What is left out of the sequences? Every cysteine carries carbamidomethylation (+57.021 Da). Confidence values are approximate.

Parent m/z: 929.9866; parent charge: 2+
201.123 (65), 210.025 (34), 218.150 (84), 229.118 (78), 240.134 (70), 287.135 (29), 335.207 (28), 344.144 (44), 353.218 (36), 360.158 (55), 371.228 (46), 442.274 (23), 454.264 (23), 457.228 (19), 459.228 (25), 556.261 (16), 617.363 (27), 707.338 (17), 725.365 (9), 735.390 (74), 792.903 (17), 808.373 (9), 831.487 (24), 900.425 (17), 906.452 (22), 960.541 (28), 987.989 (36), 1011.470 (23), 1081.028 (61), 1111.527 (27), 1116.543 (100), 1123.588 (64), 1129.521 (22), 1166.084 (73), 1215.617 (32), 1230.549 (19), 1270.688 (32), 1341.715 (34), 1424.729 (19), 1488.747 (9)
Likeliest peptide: EKLM(ox)AFYETISQAIKA, probability 99%
Mods: oxidation on M4
Theoretical neutral mass: 1857.9546 Da
Mass error: +2.2 ppm
Matched intensity: 44%
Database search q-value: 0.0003
Source protein: Apolipoprotein A-I (APOA1, B5XBH3)
Protein positions: 247-262
Organism: Salmo salar
Precursor neutral mass: 1857.959 Da
Labelled peaks:
* 201.123 = y2-NH3
* 218.150 = y2
* 240.134 = b2-H2O
* 287.135 = int(SQA)
* 353.218 = b3-H2O
* 371.228 = b3
* 454.264 = b4-CH4SO
* 556.261 = b9-H2O++
* 617.363 = y6
* 792.903 = y14-NH3++
* 831.487 = y8
* 960.541 = y9
* 1111.527 = b9-H2O
* 1123.588 = y10
* 1129.521 = b9
* 1270.688 = y11
* 1341.715 = y12
* 1488.747 = y13

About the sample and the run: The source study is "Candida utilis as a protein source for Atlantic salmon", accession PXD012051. Origin (species): Salmo salar. The sample: material: blood plasma. Protein digestion was performed with trypsin. Data were collected on Q Exactive.